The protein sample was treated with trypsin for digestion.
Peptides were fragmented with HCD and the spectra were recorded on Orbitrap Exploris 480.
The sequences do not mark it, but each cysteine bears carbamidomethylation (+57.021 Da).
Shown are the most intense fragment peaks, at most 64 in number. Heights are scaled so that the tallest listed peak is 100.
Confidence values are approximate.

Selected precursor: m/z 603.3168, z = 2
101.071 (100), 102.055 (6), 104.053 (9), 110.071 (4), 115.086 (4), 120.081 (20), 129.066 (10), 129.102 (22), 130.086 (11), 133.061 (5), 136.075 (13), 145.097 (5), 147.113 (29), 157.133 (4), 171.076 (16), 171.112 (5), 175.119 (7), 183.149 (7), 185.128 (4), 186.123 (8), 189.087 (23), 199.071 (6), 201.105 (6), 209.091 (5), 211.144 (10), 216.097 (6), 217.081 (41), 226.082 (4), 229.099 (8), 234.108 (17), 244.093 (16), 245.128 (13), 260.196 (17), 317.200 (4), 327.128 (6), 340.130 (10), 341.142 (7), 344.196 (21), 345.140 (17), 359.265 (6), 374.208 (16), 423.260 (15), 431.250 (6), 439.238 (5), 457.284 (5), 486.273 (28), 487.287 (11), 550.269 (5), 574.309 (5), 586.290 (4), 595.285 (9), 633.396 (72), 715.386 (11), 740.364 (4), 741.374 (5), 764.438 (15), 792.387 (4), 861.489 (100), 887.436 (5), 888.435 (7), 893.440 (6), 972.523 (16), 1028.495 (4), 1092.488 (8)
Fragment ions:
mz,ion
147.113,y1
260.196,y2
423.260,y3
633.396,y5
317.200,y5 2+
764.438,y6
861.489,y7
431.250,y7 2+
217.081,b2
345.140,b3
129.102,y1-H2O
130.086,y1-NH3
374.208,y6-NH3 2+
972.523,y8-NH3
199.071,b2-H2O
327.128,b3-H2O
189.087,a2
183.149,int PL-CO
201.105,int PM-CO
211.144,int PL
216.097,int DQ-CO
229.099,int PM
244.093,int DQ
341.142,int DQP
439.238,int PMPL
715.386,int PMPLYL
101.071,immonium Q
104.053,immonium M
136.075,immonium Y
Interpretation: TDQPMPLYLK
Probability correct: 99%
Modifications: none
Molecular formula: C55H88N12O16S
Monoisotopic mass: 1204.6162 Da
Precursor error: +2.4 ppm
Intensity explained: 68%
Bond coverage: 7 of 9
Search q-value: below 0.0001
Neutral mass: 1204.619 Da